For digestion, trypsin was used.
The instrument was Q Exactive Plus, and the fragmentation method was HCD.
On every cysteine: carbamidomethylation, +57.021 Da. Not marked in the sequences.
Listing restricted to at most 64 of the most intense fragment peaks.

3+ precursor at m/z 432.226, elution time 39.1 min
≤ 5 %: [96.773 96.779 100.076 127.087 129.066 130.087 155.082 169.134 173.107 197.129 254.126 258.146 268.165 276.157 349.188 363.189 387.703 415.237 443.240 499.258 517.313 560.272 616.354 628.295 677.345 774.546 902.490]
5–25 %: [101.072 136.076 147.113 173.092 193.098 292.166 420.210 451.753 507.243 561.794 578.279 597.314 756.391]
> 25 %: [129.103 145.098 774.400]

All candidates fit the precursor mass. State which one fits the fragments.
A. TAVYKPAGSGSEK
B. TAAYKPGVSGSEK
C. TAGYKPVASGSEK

Pick C, TAGYKPVASGSEK.

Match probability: 99%
Fragment ions: 101.072: AG-CO internal, 129.066: AG internal, 129.103: y1-H2O, 130.087: y1-NH3, 136.076: immonium Y, 145.098: a2, 147.113: y1, 155.082: b2-H2O, 169.134: PV-CO internal, 173.092: b2, 197.129: PV internal, 254.126: y5++, 258.146: y2-H2O, 268.165: PVA internal, 276.157: y2, 292.166: YK internal, 349.188: GYK internal, 363.189: y3, 387.703: y8++, 420.210: y4, 443.240: y9-NH3++, 451.753: y9++, 507.243: y5, 560.272: y6-H2O, 561.794: y11++, 578.279: y6, 597.314: y12++, 677.345: y7, 756.391: y8-H2O, 774.400: y8, 902.490: y9